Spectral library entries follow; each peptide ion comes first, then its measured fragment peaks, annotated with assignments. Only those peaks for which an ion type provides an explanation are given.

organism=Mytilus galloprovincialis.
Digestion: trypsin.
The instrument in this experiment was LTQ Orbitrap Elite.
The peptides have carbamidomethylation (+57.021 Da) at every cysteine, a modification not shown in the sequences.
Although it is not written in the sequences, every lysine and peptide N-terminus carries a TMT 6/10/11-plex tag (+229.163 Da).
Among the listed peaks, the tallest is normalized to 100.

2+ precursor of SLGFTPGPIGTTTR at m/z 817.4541
	Peak: 1633.899, Intensity: 14 prec
	Peak: 1204.623, Intensity: 23 y12
	Peak: 1147.594, Intensity: 8 y11
	Peak: 1000.532, Intensity: 21 y10
	Peak: 899.487, Intensity: 87 y9
	Peak: 889.490, Intensity: 46 b7
	Peak: 882.462, Intensity: 32 y9-NH3
	Peak: 881.475, Intensity: 7 y9-H2O
	Peak: 802.436, Intensity: 19 y8
	Peak: 785.408, Intensity: 7 y8-NH3
	Peak: 745.413, Intensity: 8 y7
	Peak: 735.418, Intensity: 63 b5
	Peak: 728.388, Intensity: 11 y7-NH3
	Peak: 717.406, Intensity: 8 b5-H2O
	Peak: 707.422, Intensity: 17 a5
	Peak: 634.372, Intensity: 59 b4
	Peak: 606.376, Intensity: 37 a4
	Peak: 535.279, Intensity: 13 y5
	Peak: 523.281, Intensity: 10 internal-PGPIGT
	Peak: 487.304, Intensity: 59 b3
	Peak: 430.282, Intensity: 27 b2
	Peak: 422.237, Intensity: 9 internal-PGPIG
	Peak: 402.288, Intensity: 22 a2
	Peak: 377.214, Intensity: 8 y3
	Peak: 365.216, Intensity: 13 internal-PGPI
	Peak: 360.186, Intensity: 7 y3-NH3
	Peak: 317.200, Intensity: 67 b1
	Peak: 289.205, Intensity: 35 a1
	Peak: 276.165, Intensity: 8 y2
	Peak: 259.139, Intensity: 14 y2-NH3
	Peak: 252.132, Intensity: 10 internal-PGP
	Peak: 230.168, Intensity: 100 tag ion
	Peak: 175.118, Intensity: 32 y1
	Peak: 158.091, Intensity: 13 y1-NH3
	Peak: 120.080, Intensity: 12 imm F
Estimated confidence: confident, 99%

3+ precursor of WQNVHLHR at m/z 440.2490
	Peak: 757.416, Intensity: 6 b4
	Peak: 729.419, Intensity: 6 a4
	Peak: 658.350, Intensity: 46 b3
	Peak: 630.358, Intensity: 19 a3
	Peak: 562.320, Intensity: 34 y4
	Peak: 544.308, Intensity: 51 b2
	Peak: 516.312, Intensity: 8 a2
	Peak: 425.262, Intensity: 40 y3
	Peak: 416.249, Intensity: 26 b1
	Peak: 408.234, Intensity: 4 y3-NH3
	Peak: 407.252, Intensity: 3 y3-H2O
	Peak: 388.255, Intensity: 9 a1
	Peak: 312.177, Intensity: 23 y2
	Peak: 295.151, Intensity: 20 y2-NH3
	Peak: 294.168, Intensity: 5 y2-H2O
	Peak: 281.664, Intensity: 3 y4(2+)
	Peak: 237.135, Intensity: 3 internal-VH
	Peak: 230.170, Intensity: 67 tag ion
	Peak: 175.119, Intensity: 45 y1
	Peak: 158.093, Intensity: 5 y1-NH3
	Peak: 110.071, Intensity: 100 imm H
Estimated confidence: fairly confident, 90%

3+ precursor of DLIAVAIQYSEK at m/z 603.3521
	Peak: 812.501, Intensity: 21 b6
	Peak: 755.407, Intensity: 34 y4
	Peak: 741.466, Intensity: 35 b5
	Peak: 642.398, Intensity: 100 b4
	Peak: 592.346, Intensity: 28 y3
	Peak: 571.360, Intensity: 47 b3
	Peak: 505.313, Intensity: 12 y2
	Peak: 458.278, Intensity: 18 b2
	Peak: 376.273, Intensity: 60 y1
	Peak: 345.195, Intensity: 13 b1
	Peak: 230.168, Intensity: 46 tag ion
	Peak: 136.075, Intensity: 16 imm Y
Estimated confidence: confident, 99%

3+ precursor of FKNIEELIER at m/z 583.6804
	Peak: 1332.792, Intensity: 16 b7
	Peak: 1219.699, Intensity: 90 b6
	Peak: 1191.714, Intensity: 23 a6
	Peak: 1090.663, Intensity: 44 b5
	Peak: 1015.540, Intensity: 25 y8
	Peak: 961.622, Intensity: 10 b4
	Peak: 933.627, Intensity: 22 a4
	Peak: 901.492, Intensity: 13 y7
	Peak: 848.538, Intensity: 26 b3
	Peak: 820.544, Intensity: 9 a3
	Peak: 788.412, Intensity: 27 y6
	Peak: 686.903, Intensity: 5 y9(2+)
	Peak: 659.370, Intensity: 27 y5
	Peak: 530.329, Intensity: 28 y4
	Peak: 472.308, Intensity: 7 b4-H2O(2+)
	Peak: 417.247, Intensity: 7 y3
	Peak: 400.219, Intensity: 7 y3-NH3
	Peak: 377.237, Intensity: 10 b1
	Peak: 372.177, Intensity: 7 internal-IEE
	Peak: 367.752, Intensity: 6 b2(2+)
	Peak: 349.243, Intensity: 12 a1
	Peak: 304.161, Intensity: 13 y2
	Peak: 287.135, Intensity: 12 y2-NH3
	Peak: 230.170, Intensity: 100 tag ion
	Peak: 175.119, Intensity: 96 y1
	Peak: 158.092, Intensity: 12 y1-NH3
	Peak: 120.080, Intensity: 9 imm F
	Peak: 102.055, Intensity: 8 imm E
Estimated confidence: confident, 99%